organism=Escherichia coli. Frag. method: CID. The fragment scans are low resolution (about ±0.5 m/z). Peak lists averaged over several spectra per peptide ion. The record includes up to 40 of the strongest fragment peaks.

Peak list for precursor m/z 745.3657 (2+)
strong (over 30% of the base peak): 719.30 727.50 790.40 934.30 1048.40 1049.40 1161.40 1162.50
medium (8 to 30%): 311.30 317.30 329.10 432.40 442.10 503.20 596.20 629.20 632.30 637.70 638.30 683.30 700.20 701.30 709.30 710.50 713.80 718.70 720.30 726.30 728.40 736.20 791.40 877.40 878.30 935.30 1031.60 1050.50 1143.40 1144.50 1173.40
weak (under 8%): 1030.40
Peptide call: NTIINGSASEADAAR (confidence 99%)
Modified residues: none
Formula: C59H100N20O25
Intensity explained: 80%
Backbone bonds with an ion: 11 of 14
Protein: Stringent starvation protein A (sspA, P0ACA3)
Order not shown by the fragments: N1-T2, A13-R15
Fragment matches: y11 at 1048.40, y12 at 1161.40, y7 at 719.30, y10 at 934.30, y11 isotope at 1049.40, y12 isotope at 1162.50, y8 at 790.40, b3 at 329.10, y10 isotope at 935.30, y6 at 632.30, y9 at 877.40, y5 at 503.20, y12-NH3 at 1144.50, y13++ at 637.70, b4 at 442.10, b7-NH3 at 683.30, y4 at 432.40, y7 isotope at 720.30, y7-H2O at 701.30, b3-H2O at 311.30, y9 isotope at 878.30, y8 isotope at 791.40, y12-H2O at 1143.40, y3 at 317.30, b7 at 700.20, precursor-H2O++ at 736.20, b6-NH3 at 596.20, b12 at 1173.40